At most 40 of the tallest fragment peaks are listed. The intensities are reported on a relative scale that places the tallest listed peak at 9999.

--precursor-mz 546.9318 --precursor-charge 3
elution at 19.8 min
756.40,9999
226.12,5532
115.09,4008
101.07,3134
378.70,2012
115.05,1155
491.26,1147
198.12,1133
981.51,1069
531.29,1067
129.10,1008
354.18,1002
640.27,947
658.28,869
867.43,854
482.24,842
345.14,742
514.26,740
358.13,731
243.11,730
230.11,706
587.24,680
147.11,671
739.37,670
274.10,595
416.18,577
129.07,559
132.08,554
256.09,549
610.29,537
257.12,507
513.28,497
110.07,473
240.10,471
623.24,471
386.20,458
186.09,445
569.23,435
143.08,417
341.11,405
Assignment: GGQDSAAAPQPQQQQK
Match confidence: very high, 99%
Next best: none
PTMs: none; Monoisotopic mass: 1637.7758 Da; Mass error: -1.3 ppm; Cleavages seen: 8 of 15; Organism: Drosophila melanogaster
Assigned peaks:
756.40,9999 (y6)
226.12,5532 (PQ internal)
115.09,4008 (AA-CO internal)
101.07,3134 (imm Q)
378.70,2012 (y6^2+)
115.05,1155 (b2)
491.26,1147 (y8^2+)
198.12,1133 (PQ-CO internal)
981.51,1069 (y8)
531.29,1067 (y4)
129.10,1008 (y1-H2O)
354.18,1002 (QPQ internal)
640.27,947 (b8-H2O)
658.28,869 (b8)
867.43,854 (y7-NH3)
482.24,842 (none)
345.14,742 (DSAA internal)
514.26,740 (y4-NH3)
358.13,731 (b4)
243.11,730 (b3)
230.11,706 (SAA internal)
587.24,680 (b7)
147.11,671 (y1)
739.37,670 (y6-NH3)
274.10,595 (DSA internal)
416.18,577 (none)
129.07,559 (none)
132.08,554 (none)
256.09,549 (DSA-H2O internal)
610.29,537 (PQQQQ internal)
257.12,507 (QQ internal)
513.28,497 (none)
110.07,473 (none)
240.10,471 (none)
623.24,471 (none)
386.20,458 (y3-NH3)
186.09,445 (GQ internal)
569.23,435 (b7-H2O)
143.08,417 (AA internal)
341.11,405 (b4-NH3)

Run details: Sample from Drosophila melanogaster. Cleaved with trypsin. Recorded with HCD fragmentation (instrument: Q Exactive).